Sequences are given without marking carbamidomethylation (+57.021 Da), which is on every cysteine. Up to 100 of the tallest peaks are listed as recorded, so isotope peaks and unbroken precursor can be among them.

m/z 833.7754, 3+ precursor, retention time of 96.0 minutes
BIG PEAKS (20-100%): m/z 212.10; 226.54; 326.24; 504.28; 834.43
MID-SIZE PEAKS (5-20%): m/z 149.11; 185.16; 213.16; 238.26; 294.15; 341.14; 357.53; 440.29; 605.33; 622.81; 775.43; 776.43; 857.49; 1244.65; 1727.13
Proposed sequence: IVLLVM[Oxidation]DGIGDLPNEEGLTPLM[Oxidation]K [high]
Elemental formula: C110H187N25O36S2
Precursor mass error: +1.3 ppm
Matched intensity: 45%
Bond coverage: 8 of 22
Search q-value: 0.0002
Protein: Probable 2,3-bisphosphoglycerate-independent phosphoglycerate mutase (apgM, A0A1M7T5P0)
Identified fragments: 185.16 a(2), 213.16 b(2), 294.15 y(2), 326.24 b(3), 341.14 PNE internal, 440.29 y(4)-64, 504.28 y(4), 605.33 y(5), 622.81 y(11)^2, 775.43 y(7), 857.49 b(8)

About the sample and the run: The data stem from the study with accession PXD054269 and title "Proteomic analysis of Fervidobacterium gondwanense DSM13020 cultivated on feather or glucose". Organism: Fervidobacterium gondwanense DSM 13020. Conditions of this sample: strain: DSM 13020; genome: CP126501. Proteolysis was carried out with trypsin. MS used: Orbitrap Exploris 480.